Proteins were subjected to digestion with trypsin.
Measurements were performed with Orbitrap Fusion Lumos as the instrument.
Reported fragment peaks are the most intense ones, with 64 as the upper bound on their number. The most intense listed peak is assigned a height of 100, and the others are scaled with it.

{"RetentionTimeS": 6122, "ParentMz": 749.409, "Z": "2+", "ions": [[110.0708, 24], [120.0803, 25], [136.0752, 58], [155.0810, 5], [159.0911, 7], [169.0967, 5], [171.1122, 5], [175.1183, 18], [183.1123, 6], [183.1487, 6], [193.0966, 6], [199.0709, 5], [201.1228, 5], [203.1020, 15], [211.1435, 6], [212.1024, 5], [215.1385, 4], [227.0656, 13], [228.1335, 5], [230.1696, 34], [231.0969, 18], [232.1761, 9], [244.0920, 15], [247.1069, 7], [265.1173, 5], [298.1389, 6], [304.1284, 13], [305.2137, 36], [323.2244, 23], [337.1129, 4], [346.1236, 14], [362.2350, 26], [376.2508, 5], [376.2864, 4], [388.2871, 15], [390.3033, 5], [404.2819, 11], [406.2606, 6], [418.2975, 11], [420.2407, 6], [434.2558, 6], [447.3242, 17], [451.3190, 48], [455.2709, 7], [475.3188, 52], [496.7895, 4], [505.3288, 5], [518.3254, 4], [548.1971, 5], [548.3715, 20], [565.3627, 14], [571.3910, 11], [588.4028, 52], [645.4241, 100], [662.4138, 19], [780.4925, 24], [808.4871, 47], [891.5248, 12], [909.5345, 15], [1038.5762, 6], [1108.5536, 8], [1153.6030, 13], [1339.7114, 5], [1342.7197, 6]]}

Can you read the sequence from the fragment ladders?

The precursor's neutral mass is 1496.803 Da, given m/z 749.409 and charge 2+.

Reading the b ions from the N-terminus, with a proton (1.007) as the start:
b1 362.2350: +361.2277 = G with the terminal +304.21
b2 475.3188: +113.0838 = L/I
b3 588.4028: +113.0840 = L/I
b4 645.4241: +57.0213 = G
b5 808.4871: +163.0630 = Y
b6 909.5345: +101.0474 = T
b7 1038.5762: +129.0417 = E
b8 1153.6030: +115.0268 = D
Final b -> MH+ less water: 326.20 = a gap (residues unknown)

These singly charged ions give only part of the sequence: (tmtpro)-GLLGYTED[326.20 Da]. Mass does not tell L from I, so L stands for either.

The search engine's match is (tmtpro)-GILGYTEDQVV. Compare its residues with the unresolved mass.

326.20 Da is QVV, whose residues add up to 326.195.
The peptide's calculated mass is 1496.805 Da.

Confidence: confident
Peak identities: [(136.0752, "imm(Y)"), (171.1122, "int(LG)"), (203.1020, "int(TE-CO)"), (228.1335, "int(QV)"), (231.0969, "int(TE)"), (244.0920, "int(DQ)"), (247.1069, "int(YT-H2O)"), (265.1173, "int(YT)"), (305.2137, "tag ion"), (346.1236, "int(TED)"), (362.2350, "b1"), (447.3242, "a2"), (475.3188, "b2"), (588.4028, "b3"), (645.4241, "b4"), (780.4925, "a5"), (808.4871, "b5"), (891.5248, "b6-H2O"), (909.5345, "b6"), (1038.5762, "b7"), (1153.6030, "b8")]